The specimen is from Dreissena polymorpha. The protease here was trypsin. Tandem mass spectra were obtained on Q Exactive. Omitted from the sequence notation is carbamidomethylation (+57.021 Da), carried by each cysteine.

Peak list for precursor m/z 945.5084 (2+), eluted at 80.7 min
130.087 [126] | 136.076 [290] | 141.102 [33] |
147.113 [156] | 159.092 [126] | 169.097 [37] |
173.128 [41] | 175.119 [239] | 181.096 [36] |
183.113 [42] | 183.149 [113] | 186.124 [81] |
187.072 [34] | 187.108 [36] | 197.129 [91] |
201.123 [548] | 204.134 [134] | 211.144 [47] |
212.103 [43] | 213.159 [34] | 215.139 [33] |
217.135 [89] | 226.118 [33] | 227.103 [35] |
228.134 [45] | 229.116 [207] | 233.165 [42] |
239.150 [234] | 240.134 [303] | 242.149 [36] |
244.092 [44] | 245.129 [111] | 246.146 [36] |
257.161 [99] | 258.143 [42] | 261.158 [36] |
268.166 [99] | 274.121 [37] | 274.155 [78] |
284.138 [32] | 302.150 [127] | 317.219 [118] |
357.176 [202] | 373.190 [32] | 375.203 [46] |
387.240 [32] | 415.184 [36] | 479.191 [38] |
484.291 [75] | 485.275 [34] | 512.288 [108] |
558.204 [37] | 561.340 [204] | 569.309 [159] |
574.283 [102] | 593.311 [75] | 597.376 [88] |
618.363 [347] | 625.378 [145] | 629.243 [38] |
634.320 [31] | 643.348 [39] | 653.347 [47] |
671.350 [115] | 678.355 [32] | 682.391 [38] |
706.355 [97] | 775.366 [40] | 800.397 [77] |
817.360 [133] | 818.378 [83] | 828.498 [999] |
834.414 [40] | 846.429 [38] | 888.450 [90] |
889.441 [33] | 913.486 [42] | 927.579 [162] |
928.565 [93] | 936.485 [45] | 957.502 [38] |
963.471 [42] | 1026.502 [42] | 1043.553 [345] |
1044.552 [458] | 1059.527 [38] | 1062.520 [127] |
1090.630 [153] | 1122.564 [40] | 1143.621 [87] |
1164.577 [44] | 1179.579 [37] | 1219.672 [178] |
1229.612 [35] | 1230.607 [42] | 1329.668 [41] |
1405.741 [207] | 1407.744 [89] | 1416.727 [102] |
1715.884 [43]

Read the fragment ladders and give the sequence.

Precursor m/z = 945.5084, charge = 2+, neutral mass = 1889.002 Da.

y series (read from the C-terminus; start 19.018, water plus a proton):
y1 147.113: +128.095 = K
y2 204.134: +57.021 = G
y3 317.219: +113.085 = L/I
y5 561.340: +244.121 = perhaps F + P, or L/I + M (order unknown)
y6 618.363: +57.023 = G
y8 828.498: +210.135 = perhaps L/I + P (order unknown)
y9 927.579: +99.081 = V
y10 1090.630: +163.051 = Y
y11 1219.672: +129.042 = E
y12 1405.741: +186.069 = W
What remains between the final y ion and the whole peptide (MH+)? 484.27 = an unassigned stretch

For the b series, read from the N-terminus and start from a proton (1.007):
b2 229.116: +228.109 = perhaps D + L/I, or E + V, or M + P (order unknown)
b3 357.176: +128.060 = Q
b4 485.275: +128.099 = K
b5 671.350: +186.075 = W
b6 800.397: +129.047 = E
b7 963.471: +163.074 = Y
b8 1062.520: +99.049 = V
b ion 1329.668: +267.148 = an unassigned stretch

Reading, N- to C-terminus: {228.109}QKWEYV{210.135}G{244.121}LGK (unresolved stretches are given as masses). Each L may be isoleucine.

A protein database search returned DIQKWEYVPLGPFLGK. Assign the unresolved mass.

- DI: calculated 228.111, observed 228.109
- PL: calculated 210.137, observed 210.135
- PF: calculated 244.121, observed 244.121
Whole peptide: calculated 1889.009 Da, measured 1889.002.

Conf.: near certain, 99%
Fragment assignments:
mz,ion
828.498,y(8)
201.123,a(2)
618.363,y(6)
136.076,imm Y
1405.741,y(12)
229.116,b(2)
561.340,y(5)
357.176,b(3)
1219.672,y(11)
927.579,y(9)
147.113,y(1)
1090.630,y(10)
204.134,y(2)
1062.520,b(8)
302.150,internal GPF
130.087,y(1)-NH3
159.092,imm W
317.219,y(3)
671.350,b(5)
183.149,internal PL-CO
245.129,internal PF
512.288,internal PLGPF
257.161,internal QK
268.166,internal PLG
197.129,internal VP
217.135,internal PF-CO
186.124,y(2)-H2O
800.397,b(6)
211.144,internal PL
653.347,b(5)-H2O
233.165,internal FL-CO
963.471,b(7)
1329.668,b(11)
479.191,internal WEY
187.108,y(2)-NH3
242.149,internal IQ
261.158,internal FL
485.275,b(4)